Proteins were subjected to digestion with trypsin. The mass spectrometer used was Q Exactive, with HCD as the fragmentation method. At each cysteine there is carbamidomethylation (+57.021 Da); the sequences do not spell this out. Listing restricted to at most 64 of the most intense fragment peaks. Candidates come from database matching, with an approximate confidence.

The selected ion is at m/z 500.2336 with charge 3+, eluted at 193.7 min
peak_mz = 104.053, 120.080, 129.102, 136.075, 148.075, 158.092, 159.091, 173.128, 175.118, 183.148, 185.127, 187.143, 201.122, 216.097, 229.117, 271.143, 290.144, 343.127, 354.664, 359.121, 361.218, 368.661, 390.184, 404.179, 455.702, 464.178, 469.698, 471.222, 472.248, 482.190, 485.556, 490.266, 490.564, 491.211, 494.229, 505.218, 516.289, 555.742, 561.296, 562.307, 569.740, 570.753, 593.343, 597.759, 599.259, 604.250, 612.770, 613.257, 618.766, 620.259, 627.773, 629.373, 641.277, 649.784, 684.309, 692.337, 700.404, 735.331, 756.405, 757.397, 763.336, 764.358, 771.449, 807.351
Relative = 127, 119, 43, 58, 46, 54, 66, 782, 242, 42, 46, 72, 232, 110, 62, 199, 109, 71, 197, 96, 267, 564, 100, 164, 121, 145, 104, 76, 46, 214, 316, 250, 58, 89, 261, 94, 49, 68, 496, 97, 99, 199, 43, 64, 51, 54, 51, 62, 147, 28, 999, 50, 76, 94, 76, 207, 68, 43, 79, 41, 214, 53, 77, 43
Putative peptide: SLGTPLEAM[+15.9949]AEAVR plus a calcium ion in place of two protons (+37.947 Da), site not determined
Confidence: less likely
Identified fragments: [(104.05, "M immonium"), (158.09, "y1-NH3"), (173.13, "a2"), (175.12, "y1"), (201.12, "b2"), (471.22, "y13 3+"), (494.23, "p-H2O 3+"), (570.75, "y10 2+"), (641.28, "y12-NH3 2+"), (649.78, "y12 2+"), (692.34, "y6"), (807.35, "b8")]